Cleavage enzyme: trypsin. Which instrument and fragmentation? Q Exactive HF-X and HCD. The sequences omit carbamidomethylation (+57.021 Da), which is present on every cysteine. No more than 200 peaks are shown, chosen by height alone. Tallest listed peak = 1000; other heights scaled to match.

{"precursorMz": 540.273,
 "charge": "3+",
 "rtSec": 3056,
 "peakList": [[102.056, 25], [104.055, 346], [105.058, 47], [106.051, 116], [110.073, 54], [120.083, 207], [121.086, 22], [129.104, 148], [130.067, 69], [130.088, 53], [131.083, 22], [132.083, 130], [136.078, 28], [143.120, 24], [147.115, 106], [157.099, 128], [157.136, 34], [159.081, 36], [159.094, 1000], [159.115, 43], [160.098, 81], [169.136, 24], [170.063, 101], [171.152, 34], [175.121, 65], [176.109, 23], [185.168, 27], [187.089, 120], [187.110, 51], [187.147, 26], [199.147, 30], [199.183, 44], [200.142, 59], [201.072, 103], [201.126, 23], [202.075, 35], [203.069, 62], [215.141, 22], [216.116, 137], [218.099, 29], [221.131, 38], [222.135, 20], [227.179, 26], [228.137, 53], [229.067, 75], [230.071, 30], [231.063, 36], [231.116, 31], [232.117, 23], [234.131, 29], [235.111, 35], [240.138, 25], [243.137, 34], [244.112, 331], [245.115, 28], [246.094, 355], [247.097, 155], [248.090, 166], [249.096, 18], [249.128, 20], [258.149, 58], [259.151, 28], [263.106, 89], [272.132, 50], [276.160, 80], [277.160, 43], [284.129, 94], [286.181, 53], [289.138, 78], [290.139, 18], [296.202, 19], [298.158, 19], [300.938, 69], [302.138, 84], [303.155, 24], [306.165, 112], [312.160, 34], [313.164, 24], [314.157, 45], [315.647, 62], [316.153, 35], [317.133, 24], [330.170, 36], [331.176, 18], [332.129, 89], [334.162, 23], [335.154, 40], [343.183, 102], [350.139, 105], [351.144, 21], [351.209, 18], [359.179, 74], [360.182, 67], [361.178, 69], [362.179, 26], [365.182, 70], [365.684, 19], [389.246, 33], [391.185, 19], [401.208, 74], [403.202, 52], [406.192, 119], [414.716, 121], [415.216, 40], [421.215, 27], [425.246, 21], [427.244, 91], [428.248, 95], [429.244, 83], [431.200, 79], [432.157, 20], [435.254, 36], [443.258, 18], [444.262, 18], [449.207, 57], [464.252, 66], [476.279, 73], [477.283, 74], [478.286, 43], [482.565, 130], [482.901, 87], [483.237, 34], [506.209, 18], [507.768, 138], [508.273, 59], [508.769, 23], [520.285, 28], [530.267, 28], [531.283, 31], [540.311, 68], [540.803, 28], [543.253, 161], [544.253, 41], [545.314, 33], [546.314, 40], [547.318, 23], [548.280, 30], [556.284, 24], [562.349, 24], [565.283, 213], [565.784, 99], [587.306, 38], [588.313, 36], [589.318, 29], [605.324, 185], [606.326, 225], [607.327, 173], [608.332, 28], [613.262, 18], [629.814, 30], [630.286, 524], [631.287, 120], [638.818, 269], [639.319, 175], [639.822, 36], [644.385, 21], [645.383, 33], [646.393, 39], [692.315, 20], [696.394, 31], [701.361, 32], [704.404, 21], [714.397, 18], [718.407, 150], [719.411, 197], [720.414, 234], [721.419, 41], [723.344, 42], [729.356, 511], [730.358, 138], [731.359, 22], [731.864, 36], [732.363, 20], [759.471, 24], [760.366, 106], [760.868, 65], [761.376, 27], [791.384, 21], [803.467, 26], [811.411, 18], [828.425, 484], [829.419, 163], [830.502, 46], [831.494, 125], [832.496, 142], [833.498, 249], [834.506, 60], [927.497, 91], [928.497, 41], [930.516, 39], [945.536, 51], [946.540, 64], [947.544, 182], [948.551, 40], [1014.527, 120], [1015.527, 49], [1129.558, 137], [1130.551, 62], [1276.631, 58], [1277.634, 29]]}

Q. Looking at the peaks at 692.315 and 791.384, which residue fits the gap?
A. The distance between the peaks is 99.069, which fits the residue mass of valine (V), 99.068.

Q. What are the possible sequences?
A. {"VGWFDSVVVSHACR": "99%"}

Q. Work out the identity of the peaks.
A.
- 110.073: H immonium
- 120.083: F immonium
- 121.086: F immonium M+1
- 129.104: a2
- 157.099: b2
- 159.094: W immonium
- 159.115: int(SV-CO)
- 160.098: W immonium M+1
- 171.152: int(VV-CO)
- 175.121: y1
- 187.110: int(SV)
- 199.147: int(VV)
- 203.069: int(DS)
- 216.116: int(GW-CO)
- 235.111: int(FD-CO)
- 244.112: int(GW)
- 245.115: int(GW) M+1
- 263.106: int(FD)
- 272.132: y4 2+
- 284.129: int(DSV-H2O)
- 286.181: int(SVV)
- 302.138: int(DSV)
- 306.165: int(WF-CO)
- 315.647: y5 2+
- 332.129: int(FDS-H2O)
- 334.162: int(WF)
- 335.154: y2
- 343.183: b3
- 350.139: int(FDS)
- 351.144: int(FDS) M+1
- 365.182: y6 2+
- 365.684: y6 2+ M+1
- 391.185: int(GWF)
- 401.208: int(DSVV)
- 406.192: y3
- 414.716: y7 2+
- 415.216: y7 2+ M+1
- 449.207: int(FDSV)
- 464.252: y8 2+
- 506.209: int(GWFD)
- 507.768: y9 2+
- 508.273: y9 2+ M+1
- 543.253: y4
- 544.253: y4 M+1
- 565.283: y10 2+
- 565.784: y10 2+ M+1
- 613.262: y5-NH3
- 629.814: y11-H2O 2+
- 630.286: y5
- 631.287: y5 M+1
- 638.818: y11 2+
- 639.319: y11 2+ M+1
- 639.822: y11 2+ M+2
- 692.315: b6
- 723.344: y12-NH3 2+
- 729.356: y6
- 730.358: y6 M+1
- 731.359: y6 M+2
- 731.864: y12 2+
- 732.363: y12 2+ M+1
- 760.366: y13 2+
- 760.868: y13 2+ M+1
- 761.376: y13 2+ M+2
- 791.384: b7
- 828.425: y7
- 927.497: y8
- 928.497: y8 M+1
- 1014.527: y9
- 1015.527: y9 M+1
- 1129.558: y10
- 1130.551: y10 M+1
- 1276.631: y11
- 1277.634: y11 M+1
Probable co-eluting peptide: MNLIESIEK/2 at m/z 538.79, with y1 147.115, b2 246.094, y2 276.160, b3 359.179, y3 389.246, y4 476.279, y5 605.324, y6 718.407, y7 831.494, y8 945.536